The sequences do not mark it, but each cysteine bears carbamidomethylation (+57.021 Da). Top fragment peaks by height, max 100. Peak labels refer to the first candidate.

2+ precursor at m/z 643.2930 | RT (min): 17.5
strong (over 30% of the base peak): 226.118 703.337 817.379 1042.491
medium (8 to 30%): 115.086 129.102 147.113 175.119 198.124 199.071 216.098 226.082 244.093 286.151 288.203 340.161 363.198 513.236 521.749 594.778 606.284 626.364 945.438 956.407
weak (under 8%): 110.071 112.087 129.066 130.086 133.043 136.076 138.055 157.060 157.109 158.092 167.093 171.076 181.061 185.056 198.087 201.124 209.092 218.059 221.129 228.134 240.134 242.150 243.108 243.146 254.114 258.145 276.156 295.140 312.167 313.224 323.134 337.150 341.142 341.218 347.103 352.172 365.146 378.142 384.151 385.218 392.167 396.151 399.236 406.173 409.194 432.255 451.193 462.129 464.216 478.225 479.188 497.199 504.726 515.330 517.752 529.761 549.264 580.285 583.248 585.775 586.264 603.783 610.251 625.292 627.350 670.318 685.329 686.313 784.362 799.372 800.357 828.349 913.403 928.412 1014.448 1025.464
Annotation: immonium R-NH3 (112.09) | internal GA (129.07) | y1-H2O (157.11) | y1-NH3 (158.09) | y1 (175.12) | internal PQ-CO (198.12) | a2 (216.10) | b2-H2O (226.08) | internal PQ (226.12) | internal QN (243.11) | b2 (244.09) | b3-H2O (323.13) | internal PQN (340.16) | b3 (341.14) | y7++ (352.17) | y3 (363.20) | y8++ (409.19) | b4-H2O (451.19) | y9-H2O++ (464.22) | y4 (478.23) | y10-NH3++ (513.24) | y10++ (521.75) | y5 (549.26) | b5 (583.25) | y11++ (586.26) | y6 (606.28) | y7-H2O (685.33) | y7-NH3 (686.31) | y7 (703.34) | y8-H2O (799.37) | y8-NH3 (800.36) | y8 (817.38) | y9-NH3 (928.41) | y9 (945.44) | y10-NH3 (1025.46) | y10 (1042.49)
Top candidate: NEPQNPGAN(deam)STR - 0.99
PTMs: deamidation on N9
Elemental formula: C50H80N18O22
Error: +1.5 ppm
Matched intensity: 65%
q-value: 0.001
From protein: Ras-related protein Rab-5A (RAB5A, Q0IIG7)
Position in protein: 184-195
Organism: Bos taurus

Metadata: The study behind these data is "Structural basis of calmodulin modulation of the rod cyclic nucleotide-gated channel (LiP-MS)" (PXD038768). The sample analysed here came from Bos taurus. Enzyme used for proteolysis: trypsin. The instrument in this experiment was Orbitrap Exploris 480; ions were fragmented by HCD.